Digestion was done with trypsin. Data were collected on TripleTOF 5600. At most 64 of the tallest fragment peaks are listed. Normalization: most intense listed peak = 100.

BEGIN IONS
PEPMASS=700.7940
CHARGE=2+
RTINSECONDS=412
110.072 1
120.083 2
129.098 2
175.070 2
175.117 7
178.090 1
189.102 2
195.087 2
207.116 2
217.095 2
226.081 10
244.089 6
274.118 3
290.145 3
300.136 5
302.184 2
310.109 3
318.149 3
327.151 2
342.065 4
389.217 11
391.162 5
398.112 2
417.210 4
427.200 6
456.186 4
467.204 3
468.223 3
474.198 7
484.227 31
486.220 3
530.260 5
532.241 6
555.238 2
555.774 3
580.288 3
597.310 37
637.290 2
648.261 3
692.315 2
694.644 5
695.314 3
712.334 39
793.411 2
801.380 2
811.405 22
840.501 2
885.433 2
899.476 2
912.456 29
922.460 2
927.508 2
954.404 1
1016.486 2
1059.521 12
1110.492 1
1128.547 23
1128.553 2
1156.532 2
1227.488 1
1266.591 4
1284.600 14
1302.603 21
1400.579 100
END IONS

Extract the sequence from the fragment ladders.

Since the precursor at m/z 700.7940 has charge 2+, its neutral mass is 1399.573 Da.

Series: y; read from: C-terminus; start: water plus a proton (19.018):
y1 175.117: +156.099 = R
y2 290.145: +115.028 = D
y3 427.200: +137.055 = H
y4 484.227: +57.027 = G
y5 597.310: +113.083 = L/I
y6 712.334: +115.024 = D
y7 811.405: +99.071 = V
y8 912.456: +101.051 = T
y9 1059.521: +147.065 = F
Delta (MH+ - last y): 341.06 = an unresolved gap

Series: b; read from: N-terminus; start: a proton (1.007):
b2 175.070: +174.063 = a mass that would fit S + S
b3 342.065: +166.995 = S(+79.97)

From these steps alone: <gap 174.063>S[Phospho]FTVDLGHDR. Any L could be I.

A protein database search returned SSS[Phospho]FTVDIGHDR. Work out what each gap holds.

SS accounts for the 174.063 gap (calc. 174.064).
The whole peptide comes to 1399.577 Da, against 1399.573 measured.

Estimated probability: 0.95
Ion assignments: 110.07 -> imm. H; 120.08 -> imm. F; 175.07 -> b2; 175.12 -> y1; 195.09 -> int(GH); 244.09 -> b3-H3PO4; 290.15 -> y2; 342.07 -> b3; 391.16 -> b4-H3PO4; 427.20 -> y3; 467.20 -> y4-NH3; 484.23 -> y4; 530.26 -> y9²⁺; 580.29 -> y5-NH3; 597.31 -> y5; 695.31 -> y6-NH3; 712.33 -> y6; 811.41 -> y7; 912.46 -> y8; 1059.52 -> y9; 1128.55 -> y10-H3PO4; 1400.58 -> precursor